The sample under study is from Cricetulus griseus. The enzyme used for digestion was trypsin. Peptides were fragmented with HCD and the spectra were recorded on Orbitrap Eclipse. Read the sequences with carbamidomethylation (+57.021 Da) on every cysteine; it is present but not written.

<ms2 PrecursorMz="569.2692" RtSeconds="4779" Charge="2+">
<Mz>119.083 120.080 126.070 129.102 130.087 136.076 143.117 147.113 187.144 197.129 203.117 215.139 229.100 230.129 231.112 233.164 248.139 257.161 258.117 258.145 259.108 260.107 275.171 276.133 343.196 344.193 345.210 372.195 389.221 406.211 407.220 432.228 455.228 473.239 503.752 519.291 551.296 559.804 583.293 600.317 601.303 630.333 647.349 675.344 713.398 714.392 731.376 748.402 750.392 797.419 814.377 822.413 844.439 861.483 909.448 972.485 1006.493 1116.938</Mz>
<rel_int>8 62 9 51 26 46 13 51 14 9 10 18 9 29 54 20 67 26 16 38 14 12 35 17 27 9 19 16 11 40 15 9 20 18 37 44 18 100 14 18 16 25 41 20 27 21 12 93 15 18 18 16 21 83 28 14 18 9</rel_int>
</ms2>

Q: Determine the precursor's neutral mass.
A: That works out to 1136.524 Da: (m/z − 1.00728) × 2.

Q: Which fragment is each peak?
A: {"immonium F": 120.080, "y1-18": 129.102, "y1": 147.113, "y9^2": 503.752, "y8": 909.448, "y1-17": 130.087, "y8^2": 455.228, "y6": 675.344, "y3": 345.210, "y5-18": 600.317, "y9": 1006.493, "y7": 822.413, "y5-17": 601.303, "b2": 229.100}

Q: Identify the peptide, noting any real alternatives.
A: MPSFGWSPTK
Posterior probability: 0.99
Other candidates: n/a
Further peaks fit a co-eluting peptide: QFLTQLMQK/2 at m/z 568.81, with y2 275.171, b2 276.133, y3 406.211, y4 519.291, y5 647.349, y6 748.402, y7 861.483